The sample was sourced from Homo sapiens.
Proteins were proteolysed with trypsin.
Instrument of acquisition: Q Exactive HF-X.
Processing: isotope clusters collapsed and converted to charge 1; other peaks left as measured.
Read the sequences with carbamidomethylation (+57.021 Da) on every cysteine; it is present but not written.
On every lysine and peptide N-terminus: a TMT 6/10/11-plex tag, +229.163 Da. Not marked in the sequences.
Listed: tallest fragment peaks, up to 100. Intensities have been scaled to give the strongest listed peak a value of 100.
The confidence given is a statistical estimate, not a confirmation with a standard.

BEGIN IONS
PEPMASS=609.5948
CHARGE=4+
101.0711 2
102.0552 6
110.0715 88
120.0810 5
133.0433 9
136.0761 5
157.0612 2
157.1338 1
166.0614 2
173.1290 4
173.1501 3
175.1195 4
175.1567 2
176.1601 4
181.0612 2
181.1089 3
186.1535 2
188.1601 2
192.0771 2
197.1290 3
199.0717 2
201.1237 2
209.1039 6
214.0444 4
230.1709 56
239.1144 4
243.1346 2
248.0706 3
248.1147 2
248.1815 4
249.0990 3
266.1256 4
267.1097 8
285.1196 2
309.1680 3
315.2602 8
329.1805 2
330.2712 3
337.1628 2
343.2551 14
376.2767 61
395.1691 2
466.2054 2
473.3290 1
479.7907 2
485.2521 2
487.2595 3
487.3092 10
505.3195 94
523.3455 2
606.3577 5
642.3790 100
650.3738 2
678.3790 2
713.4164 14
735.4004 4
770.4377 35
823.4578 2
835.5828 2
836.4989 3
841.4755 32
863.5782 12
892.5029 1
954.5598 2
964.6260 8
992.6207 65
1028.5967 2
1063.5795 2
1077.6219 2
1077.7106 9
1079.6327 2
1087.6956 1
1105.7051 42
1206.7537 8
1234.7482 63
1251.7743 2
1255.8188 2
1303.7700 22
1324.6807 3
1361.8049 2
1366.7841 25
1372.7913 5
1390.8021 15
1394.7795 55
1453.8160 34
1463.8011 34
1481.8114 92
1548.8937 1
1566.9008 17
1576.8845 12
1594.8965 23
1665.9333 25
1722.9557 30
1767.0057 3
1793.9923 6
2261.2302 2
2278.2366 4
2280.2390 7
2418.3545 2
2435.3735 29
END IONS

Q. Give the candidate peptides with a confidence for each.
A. IYKEIECSIAGAHEK
Match probability: 0.99

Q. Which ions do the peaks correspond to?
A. 102.0552: immonium E | 110.0715: immonium H | 133.0433: immonium C(cam) | 136.0761: immonium Y | 173.1290: int. SI-CO | 181.1089: int. AH-CO | 201.1237: int. SI | 209.1039: int. AH | 230.1709: cleaved tag | 239.1144: int. HE-CO | 243.1346: int. EI | 248.0706: int. CS | 249.0990: int. HE-H2O | 266.1256: int. GAH | 267.1097: int. HE | 315.2602: a(1) | 329.1805: int. SIAG | 337.1628: int. AGAH | 343.2551: b(1) | 376.2767: y(1) | 395.1691: int. GAHE | 487.3092: y(2)-H2O | 505.3195: y(2) | 642.3790: y(3) | 650.3738: int. YKE | 713.4164: y(4) | 770.4377: y(5) | 823.4578: y(6)-H2O | 835.5828: a(3) | 841.4755: y(6) | 863.5782: b(3) | 954.5598: y(7) | 964.6260: a(4) | 992.6207: b(4) | 1077.7106: a(5) | 1087.6956: b(5)-H2O | 1105.7051: b(5) | 1206.7537: a(6) | 1234.7482: b(6) | 1366.7841: a(7) | 1394.7795: b(7) | 1453.8160: a(8) | 1463.8011: b(8)-H2O | 1481.8114: b(8) | 1566.9008: a(9) | 1576.8845: b(9)-H2O | 1594.8965: b(9) | 1665.9333: b(10) | 1722.9557: b(11) | 1793.9923: b(12) | 2435.3735: prec

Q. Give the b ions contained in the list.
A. b1, b3, b4, b5, b6, b7, b8, b9, b10, b11 and b12.

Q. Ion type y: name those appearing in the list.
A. y1, y2, y3, y4, y5, y6 and y7.

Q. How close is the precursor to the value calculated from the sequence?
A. Error in ppm: +0.1 (calculated m/z 609.5947).

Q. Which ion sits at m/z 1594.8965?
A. m/z 1594.8965 corresponds to b(9), i.e. the first 9 residues (IYKEIECSI), charge 1+.